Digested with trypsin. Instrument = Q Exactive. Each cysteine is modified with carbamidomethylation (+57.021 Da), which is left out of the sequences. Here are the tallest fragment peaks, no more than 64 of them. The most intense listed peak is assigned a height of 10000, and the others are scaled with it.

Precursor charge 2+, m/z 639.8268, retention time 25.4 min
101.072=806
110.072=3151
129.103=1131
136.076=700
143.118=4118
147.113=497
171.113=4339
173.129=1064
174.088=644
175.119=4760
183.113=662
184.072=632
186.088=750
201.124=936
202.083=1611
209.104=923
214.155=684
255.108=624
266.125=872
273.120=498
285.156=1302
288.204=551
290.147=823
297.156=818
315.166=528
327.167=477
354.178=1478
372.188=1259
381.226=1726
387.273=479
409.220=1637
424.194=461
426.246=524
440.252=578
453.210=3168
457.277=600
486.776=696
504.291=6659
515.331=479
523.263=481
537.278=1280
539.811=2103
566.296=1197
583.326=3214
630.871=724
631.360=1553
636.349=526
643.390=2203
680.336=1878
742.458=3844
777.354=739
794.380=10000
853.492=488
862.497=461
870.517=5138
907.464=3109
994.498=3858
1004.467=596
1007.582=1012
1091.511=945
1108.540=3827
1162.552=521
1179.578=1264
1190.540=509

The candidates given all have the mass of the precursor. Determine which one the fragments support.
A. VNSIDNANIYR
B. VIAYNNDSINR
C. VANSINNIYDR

C
b and y ion matches: 3 for A, 2 for B and 13 for C.

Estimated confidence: 99%
Annotation: y1 +R 175.119, y2 +D 290.147, y3 +Y 453.210, y4 +I 566.296, y5 +N 680.336, y6 +N 794.380, y7 +I 907.464, y8 +S 994.498, y9 +N 1108.540, y10 +A 1179.578, b2 +VA 171.113, b3 +N 285.156, b4 +S 372.188, y2-NH3 273.120, y6-NH3 777.354, y9-NH3 1091.511, y10-NH3 1162.552, b4-H2O 354.178, a2 143.118, internal-NS-CO 174.088, internal-NS-H2O 184.072, internal-AN 186.088, internal-NS 202.083, internal-NSI-H2O 297.156, internal-NSI 315.166, imm Y 136.076
Apparently also in the isolation window: ISAHQVQQVLR/2 at m/z 639.87, with b2 201.124, y2 288.204, y3 387.273, b4 409.220, y4 515.331, b5 537.278, b6 636.349, y5 643.390, y6 742.458, y7 870.517, y8 1007.582